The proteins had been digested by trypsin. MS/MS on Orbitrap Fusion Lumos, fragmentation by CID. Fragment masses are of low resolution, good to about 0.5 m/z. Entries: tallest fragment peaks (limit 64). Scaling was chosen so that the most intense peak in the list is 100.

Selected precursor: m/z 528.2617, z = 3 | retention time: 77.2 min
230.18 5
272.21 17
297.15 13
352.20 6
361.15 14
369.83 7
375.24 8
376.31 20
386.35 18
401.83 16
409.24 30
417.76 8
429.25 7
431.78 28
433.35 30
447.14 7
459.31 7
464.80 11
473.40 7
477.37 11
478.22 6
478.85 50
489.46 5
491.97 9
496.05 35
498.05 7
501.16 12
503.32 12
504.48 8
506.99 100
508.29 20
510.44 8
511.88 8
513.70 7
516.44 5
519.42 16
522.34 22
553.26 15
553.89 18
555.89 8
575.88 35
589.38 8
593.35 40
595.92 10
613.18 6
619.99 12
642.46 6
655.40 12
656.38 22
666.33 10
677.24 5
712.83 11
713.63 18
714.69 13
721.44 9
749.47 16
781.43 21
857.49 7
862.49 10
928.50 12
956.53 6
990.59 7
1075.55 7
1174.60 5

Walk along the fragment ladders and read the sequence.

Charge 3+ and m/z 528.2617 put the neutral mass of the precursor at 1581.763 Da.

y ladder, starting at 19.018 for water plus a proton, read from the C-terminus:
y2 272.21: +253.19 = a gap that fits P + R (order open)
y3 409.24: +137.03 = H
y4 508.29: +99.05 = V
y5 655.40: +147.11 = F
From: last y ion; to: whole peptide (MH+); difference: 927.37 = a gap (residues unknown)

b ions, from the N-terminus, starting at a proton (1.007):
b2 503.32: +502.31 = a gap that fits C(+57.02) + L/I, or S + W, after taking off the terminal +229.16 (order open)
b3 666.33: +163.01 = Y
b4 781.43: +115.10 = D
b5 928.50: +147.07 = a gap consistent with F, or M(+15.99)
b6 1075.55: +147.05 = F
b7 1174.60: +99.05 = V
What is left from the last b ion to MH+ less water: 390.16 = a gap (residues unknown)

What the steps support is <502.31>YD<147.07>FVH<253.19>; they leave the rest open.

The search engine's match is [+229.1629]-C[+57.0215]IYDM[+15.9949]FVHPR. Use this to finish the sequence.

- [+229.1629]-C[+57.0215]I: calculated 502.278, observed 502.31
- M[+15.9949]: calculated 147.035, observed 147.07
- PR: calculated 253.154, observed 253.19
Its calculated mass is 1581.763 Da, and the precursor gives 1581.763.

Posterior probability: 99%
Ion assignments: 272.21 [y2], 361.15 [y8(3+)], 401.83 [y6(2+)], 409.24 [y3], 459.31 [y7(2+)], 464.80 [b5(2+)], 503.32 [b2], 508.29 [y4], 522.34 [precursor-18(3+)], 655.40 [y5], 656.38 [b8(2+)], 666.33 [b3], 781.43 [b4], 928.50 [b5], 1075.55 [b6], 1174.60 [b7]